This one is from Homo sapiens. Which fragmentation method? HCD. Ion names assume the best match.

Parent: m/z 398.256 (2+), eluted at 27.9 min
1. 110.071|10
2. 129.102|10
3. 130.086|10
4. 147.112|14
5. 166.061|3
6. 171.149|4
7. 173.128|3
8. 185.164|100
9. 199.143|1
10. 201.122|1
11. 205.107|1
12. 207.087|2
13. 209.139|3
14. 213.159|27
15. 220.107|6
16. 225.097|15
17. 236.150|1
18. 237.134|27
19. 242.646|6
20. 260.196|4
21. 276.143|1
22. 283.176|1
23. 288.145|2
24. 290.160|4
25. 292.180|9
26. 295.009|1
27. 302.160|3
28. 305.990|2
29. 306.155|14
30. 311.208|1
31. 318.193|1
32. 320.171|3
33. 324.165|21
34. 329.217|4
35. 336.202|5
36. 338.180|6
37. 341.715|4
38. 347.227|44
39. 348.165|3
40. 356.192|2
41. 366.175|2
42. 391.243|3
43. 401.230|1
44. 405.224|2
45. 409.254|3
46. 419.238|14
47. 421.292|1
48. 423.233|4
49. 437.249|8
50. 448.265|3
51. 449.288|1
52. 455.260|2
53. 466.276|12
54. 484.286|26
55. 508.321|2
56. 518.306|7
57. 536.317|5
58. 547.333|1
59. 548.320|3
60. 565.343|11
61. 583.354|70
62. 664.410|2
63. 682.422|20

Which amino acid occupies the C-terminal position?
Lysine (K)

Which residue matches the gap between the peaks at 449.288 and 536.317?
Observed difference: 87.029. Matching residue: serine (S). Residue mass: 87.032.

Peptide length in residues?
The peptide is 7 residues long.

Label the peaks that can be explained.
110.071 is Imm-H | 129.102 is y1-H2O | 130.086 is y1-NH3 | 147.112 is y1 | 171.149 is int VV-CO | 173.128 is int SL-CO | 185.164 is a2 | 199.143 is int VV | 201.122 is int SL | 207.087 is int HS-H2O | 209.139 is int VH-CO | 213.159 is b2 | 225.097 is int HS | 237.134 is int VH | 242.646 is y4++ | 260.196 is y2 | 283.176 is y5-H2O++ | 292.180 is y5++ | 306.155 is int VHS-H2O | 320.171 is int HSL-H2O | 324.165 is int VHS | 329.217 is y3-H2O | 336.202 is int VVH | 338.180 is int HSL | 341.715 is y6++ | 347.227 is y3 | 421.292 is a4 | 423.233 is int VVHS | 437.249 is int VHSL | 449.288 is b4 | 466.276 is y4-H2O | 484.286 is y4 | 508.321 is a5 | 518.306 is b5-H2O | 536.317 is b5 | 565.343 is y5-H2O | 583.354 is y5 | 664.410 is y6-H2O | 682.422 is y6

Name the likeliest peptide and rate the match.
LVVHSLK
Chance of being right: 0.99

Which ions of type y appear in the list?
y1, y2, y3, y4, y5 and y6.